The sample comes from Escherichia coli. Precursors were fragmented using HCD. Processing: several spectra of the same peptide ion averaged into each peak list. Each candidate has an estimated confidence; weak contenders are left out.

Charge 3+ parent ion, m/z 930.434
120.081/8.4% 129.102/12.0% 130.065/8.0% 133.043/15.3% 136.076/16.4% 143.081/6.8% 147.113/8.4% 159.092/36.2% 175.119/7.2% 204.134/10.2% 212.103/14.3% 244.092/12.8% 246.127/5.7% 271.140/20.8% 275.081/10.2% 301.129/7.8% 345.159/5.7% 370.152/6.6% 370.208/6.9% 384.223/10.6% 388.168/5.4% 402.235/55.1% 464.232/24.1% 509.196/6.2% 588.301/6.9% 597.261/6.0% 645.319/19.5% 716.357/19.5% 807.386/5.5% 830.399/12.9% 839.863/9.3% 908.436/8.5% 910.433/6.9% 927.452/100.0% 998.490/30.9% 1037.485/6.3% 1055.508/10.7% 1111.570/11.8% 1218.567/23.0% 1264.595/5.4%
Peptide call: AAQVWNHTFYWNC[Carbamidomethyl]LAPNAGGEPTGK, probability 99%
Theoretical neutral mass: 2788.2816 Da
Explained intensity: 91%
Protein: Superoxide dismutase [Fe] (sodB, P0AGD3)
Residues: 68-92
Taxon: Escherichia coli
Peak assignments:
120.08 → imm F
129.10 → y1-H2O+
133.04 → imm C(cam)
136.08 → imm Y
143.08 → b2+
147.11 → y1+
159.09 → imm W
204.13 → y2+
212.10 → int PN
244.09 → int GGE
271.14 → b3+
275.08 → int NC[Carbamidomethyl]
301.13 → int WN
345.16 → int C[Carbamidomethyl]LA
370.21 → b4+
384.22 → y4-H2O+
388.17 → int NC[Carbamidomethyl]L
402.24 → y4+
464.23 → y10++
588.30 → y6+
645.32 → y7+
716.36 → y8+
807.39 → b7+
830.40 → y9+
839.86 → b13++
908.44 → b8+
910.43 → y10-NH3+
927.45 → y10+
998.49 → y11+
1055.51 → b9+
1111.57 → y12+
1218.57 → b10+